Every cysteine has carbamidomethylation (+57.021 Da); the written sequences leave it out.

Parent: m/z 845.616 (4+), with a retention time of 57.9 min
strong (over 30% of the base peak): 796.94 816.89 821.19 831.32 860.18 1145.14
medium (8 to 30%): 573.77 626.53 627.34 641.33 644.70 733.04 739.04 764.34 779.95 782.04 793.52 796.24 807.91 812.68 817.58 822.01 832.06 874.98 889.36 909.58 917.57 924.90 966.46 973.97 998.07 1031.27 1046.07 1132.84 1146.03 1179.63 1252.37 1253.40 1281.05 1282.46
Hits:
1. LLALS[Phospho]NES[Phospho]DSEENVCEAELDTDLFPRPR (prob. 25%)
2. LLALS[Phospho]NESDS[Phospho]EENVCEAELDTDLFPRPR (prob. 25%)
3. LLALSNES[Phospho]DS[Phospho]EENVCEAELDTDLFPRPR (prob. 10%)
4. another sequence or form (prob. 40%)
Observed mass: 3378.435 Da
Peak assignments for the leading candidate: 821.19 [precursor-H3PO4^4]; 860.18 [y14^2]; 831.32 [b14^2]; 909.58 [y15^2]; 1031.27 [y17^2]; 779.95 [y13^2]; 573.77 [y14^3]; 966.46 [y16^2]; 1132.84 [b19^2]

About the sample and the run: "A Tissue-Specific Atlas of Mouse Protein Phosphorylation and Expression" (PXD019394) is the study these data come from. Sample origin: Mus musculus. enzyme=trypsin. Measured on LTQ Orbitrap (CID). The fragment scans are low resolution (about ±0.5 m/z).